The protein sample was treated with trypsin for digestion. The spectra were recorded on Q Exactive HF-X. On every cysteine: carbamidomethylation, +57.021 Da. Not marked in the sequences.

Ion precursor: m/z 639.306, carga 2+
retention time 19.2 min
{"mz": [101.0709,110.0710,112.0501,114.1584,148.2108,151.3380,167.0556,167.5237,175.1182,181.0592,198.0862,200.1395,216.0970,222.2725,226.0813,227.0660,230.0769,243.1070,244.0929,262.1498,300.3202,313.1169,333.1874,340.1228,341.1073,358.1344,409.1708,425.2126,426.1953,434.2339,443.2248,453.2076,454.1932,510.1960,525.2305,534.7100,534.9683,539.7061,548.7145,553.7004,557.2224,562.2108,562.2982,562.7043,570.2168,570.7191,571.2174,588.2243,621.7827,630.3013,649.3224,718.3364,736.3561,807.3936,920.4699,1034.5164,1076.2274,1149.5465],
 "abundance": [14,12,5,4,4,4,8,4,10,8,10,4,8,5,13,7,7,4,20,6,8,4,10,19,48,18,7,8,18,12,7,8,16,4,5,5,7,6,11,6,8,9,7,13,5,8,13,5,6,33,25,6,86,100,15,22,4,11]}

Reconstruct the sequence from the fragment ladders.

The uncharged mass of the precursor at m/z 639.306 (2+) is 1276.597 Da.

y series, C-terminal residue first, counted from water plus a proton (19.018):
y1 175.1182: +156.1004 = R
y2 262.1498: +87.0316 = S
y3 333.1874: +71.0376 = A
y4 434.2339: +101.0465 = T
y5 562.2982: +128.0643 = Q
y6 649.3224: +87.0242 = S
y7 736.3561: +87.0337 = S
y8 807.3936: +71.0375 = A
y9 920.4699: +113.0763 = L/I
y10 1034.5164: +114.0465 = N
y11 1149.5465: +115.0301 = D
Subtract the last y ion from the whole peptide (MH+): 128.06 = Q

b ladder, read from the N-terminal end, beginning with a proton (1.007):
b2 244.0929: +243.0856 = a gap, perhaps D + Q, or E + N, or G + W
b3 358.1344: +114.0415 = N

The peptide comes out as QDNLASSQTASR, calculated mass 1276.601 Da. Note that the steps do not separate L from I.

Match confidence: 0.99
Annotated peaks:
175.12  y1
262.15  y2
333.19  y3
434.23  y4
562.30  y5
649.32  y6
736.36  y7
807.39  y8
920.47  y9
1034.52  y10
1149.55  y11
244.09  b2
358.13  b3
226.08  b2-H2O
227.07  b2-NH3
340.12  b3-H2O
341.11  b3-NH3
453.21  b4-H2O
454.19  b4-NH3
525.23  b5-NH3
101.07  a1
216.10  a2
630.30  precursor-H2O 2+
230.08  internal DN